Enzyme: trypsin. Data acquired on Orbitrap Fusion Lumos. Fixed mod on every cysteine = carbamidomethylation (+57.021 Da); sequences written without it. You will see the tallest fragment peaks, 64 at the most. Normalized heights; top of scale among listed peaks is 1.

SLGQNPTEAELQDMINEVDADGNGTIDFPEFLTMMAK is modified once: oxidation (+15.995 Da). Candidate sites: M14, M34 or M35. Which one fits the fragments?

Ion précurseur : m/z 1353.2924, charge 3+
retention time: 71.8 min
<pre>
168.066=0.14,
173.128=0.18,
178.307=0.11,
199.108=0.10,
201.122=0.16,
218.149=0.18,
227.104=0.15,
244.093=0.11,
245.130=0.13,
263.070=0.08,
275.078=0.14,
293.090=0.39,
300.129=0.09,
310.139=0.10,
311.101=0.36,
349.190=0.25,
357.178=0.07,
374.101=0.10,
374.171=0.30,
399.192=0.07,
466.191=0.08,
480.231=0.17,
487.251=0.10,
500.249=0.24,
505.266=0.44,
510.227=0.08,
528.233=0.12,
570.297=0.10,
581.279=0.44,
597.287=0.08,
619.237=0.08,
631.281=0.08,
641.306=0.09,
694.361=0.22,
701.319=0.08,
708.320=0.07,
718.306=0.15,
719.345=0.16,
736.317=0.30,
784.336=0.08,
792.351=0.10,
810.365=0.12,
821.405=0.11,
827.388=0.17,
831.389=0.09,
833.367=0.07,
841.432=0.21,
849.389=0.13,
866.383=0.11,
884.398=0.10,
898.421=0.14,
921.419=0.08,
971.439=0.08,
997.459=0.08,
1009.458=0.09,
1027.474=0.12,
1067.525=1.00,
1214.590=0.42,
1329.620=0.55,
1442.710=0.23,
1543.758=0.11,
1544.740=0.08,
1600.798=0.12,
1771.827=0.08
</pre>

The location is M14: SLGQNPTEAELQDM[+15.9949]INEVDADGNGTIDFPEFLTMMAK. ion(s): y5 at 581.279, y9 at 1067.525 and y11 at 1329.620 | fits: M14 | does not fit: M34. M14 accounts for y5 at 581.279, y9 at 1067.525 and y11 at 1329.620, which M35 cannot do.

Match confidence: 90%
Marked peaks: 173.128 = a2, 199.108 = PT internal, 201.122 = b2, 218.149 = y2, 227.104 = PE internal, 244.093 = QD internal, 245.130 = FP internal, 263.070 = DM[+15.9949] internal, 300.129 = GQN internal, 349.190 = y3, 357.178 = LQD internal, 374.171 = FPE internal, 480.231 = y4, 487.251 = PEFL internal, 500.249 = b5, 528.233 = PTEAE internal, 581.279 = y5, 694.361 = y6, 719.345 = PEFLTM internal, 810.365 = b8-NH3, 827.388 = b8, 841.432 = y7, 849.389 = y15-NH3++, 898.421 = b9, 1009.458 = b10-H2O, 1027.474 = b10, 1067.525 = y9, 1214.590 = y10, 1329.620 = y11, 1442.710 = y12, 1543.758 = y13, 1600.798 = y14, 1771.827 = y16